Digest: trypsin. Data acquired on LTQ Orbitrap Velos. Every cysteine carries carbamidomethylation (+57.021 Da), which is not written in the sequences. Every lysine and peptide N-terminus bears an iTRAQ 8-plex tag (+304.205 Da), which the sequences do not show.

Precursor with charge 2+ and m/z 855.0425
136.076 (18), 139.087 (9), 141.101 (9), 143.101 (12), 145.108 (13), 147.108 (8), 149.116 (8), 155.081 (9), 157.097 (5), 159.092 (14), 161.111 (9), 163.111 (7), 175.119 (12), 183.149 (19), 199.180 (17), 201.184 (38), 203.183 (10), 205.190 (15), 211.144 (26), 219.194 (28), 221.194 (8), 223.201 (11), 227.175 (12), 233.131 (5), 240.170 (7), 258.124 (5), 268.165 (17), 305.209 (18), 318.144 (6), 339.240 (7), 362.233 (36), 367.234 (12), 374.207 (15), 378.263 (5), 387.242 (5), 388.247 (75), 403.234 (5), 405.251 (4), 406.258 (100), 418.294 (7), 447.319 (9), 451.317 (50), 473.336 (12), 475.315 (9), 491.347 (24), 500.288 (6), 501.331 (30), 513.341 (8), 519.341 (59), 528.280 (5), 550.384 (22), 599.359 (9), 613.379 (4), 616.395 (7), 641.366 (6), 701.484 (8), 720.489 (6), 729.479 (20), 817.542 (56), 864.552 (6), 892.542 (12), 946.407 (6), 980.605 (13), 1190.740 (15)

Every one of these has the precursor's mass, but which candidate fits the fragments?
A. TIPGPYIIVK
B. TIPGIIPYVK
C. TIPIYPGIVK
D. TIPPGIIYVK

C, which is TIPIYPGIVK. Series b and y, matched ions: 6 for A, 6 for B, 11 for C and 6 for D.

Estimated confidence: 99%
Labelled peaks: 451.32 = y1, 550.38 = y2, 720.49 = y4, 817.54 = y5, 980.61 = y6, 1190.74 = y8, 406.26 = b1, 519.34 = b2, 616.40 = b3, 729.48 = b4, 892.54 = b5, 501.33 = b2-H2O, 378.26 = a1, 491.35 = a2, 701.48 = a4, 864.55 = a5, 155.08 = internal PG, 183.15 = internal IP-CO, 211.14 = internal IP, 268.17 = internal PGI, 318.14 = internal YPG, 367.23 = internal PGIV, 374.21 = internal PIY, 528.28 = internal PIYPG, 641.37 = internal PIYPGI, 136.08 = immonium Y, 305.21 = whole tag